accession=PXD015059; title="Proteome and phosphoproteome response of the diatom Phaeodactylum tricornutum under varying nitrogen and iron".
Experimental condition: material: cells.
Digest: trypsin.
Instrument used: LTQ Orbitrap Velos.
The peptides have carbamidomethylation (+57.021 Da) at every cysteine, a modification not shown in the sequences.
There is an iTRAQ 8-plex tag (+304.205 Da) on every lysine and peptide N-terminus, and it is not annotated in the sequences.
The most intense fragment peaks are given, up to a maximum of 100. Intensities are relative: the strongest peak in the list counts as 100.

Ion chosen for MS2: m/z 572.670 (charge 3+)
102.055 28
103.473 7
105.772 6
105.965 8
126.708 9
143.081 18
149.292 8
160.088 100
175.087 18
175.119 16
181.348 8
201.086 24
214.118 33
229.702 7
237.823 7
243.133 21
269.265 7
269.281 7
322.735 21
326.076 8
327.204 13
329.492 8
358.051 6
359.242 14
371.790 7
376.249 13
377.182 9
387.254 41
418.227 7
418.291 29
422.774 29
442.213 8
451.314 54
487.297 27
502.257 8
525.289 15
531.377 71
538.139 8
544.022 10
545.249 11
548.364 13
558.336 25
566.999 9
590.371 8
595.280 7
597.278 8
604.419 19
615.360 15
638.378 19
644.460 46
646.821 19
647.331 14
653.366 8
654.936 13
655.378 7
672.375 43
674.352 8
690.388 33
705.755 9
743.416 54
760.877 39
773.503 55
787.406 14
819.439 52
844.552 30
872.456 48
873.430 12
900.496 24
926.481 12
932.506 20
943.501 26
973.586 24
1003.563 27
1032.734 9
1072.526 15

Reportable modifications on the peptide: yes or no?
Negative.

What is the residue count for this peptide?
It has 13 residues.

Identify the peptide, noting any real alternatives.
#1 ILLEAEANAQAIR - 99%

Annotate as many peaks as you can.
102.06 is imm E; 175.12 is y1+; 359.24 is y3+; 418.29 is b1+; 487.30 is y4+; 531.38 is b2+; 558.34 is y5+; 567.00 is p-NH3+++; 644.46 is b3+; 672.38 is y6+; 743.42 is y7+; 773.50 is b4+; 844.55 is b5+; 872.46 is y8+; 926.48 is y9-NH3+; 943.50 is y9+; 973.59 is b6+; 1072.53 is y10+

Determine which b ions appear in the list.
b1, b2, b3, b4, b5 and b6.

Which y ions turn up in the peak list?
y1, y3, y4, y5, y6, y7, y8, y9 and y10.

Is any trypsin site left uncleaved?
No, none.

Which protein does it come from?
Band 7 domain-containing protein (PTTT1_LOCUS1349, A0A8J9SD25), residues 266 to 278.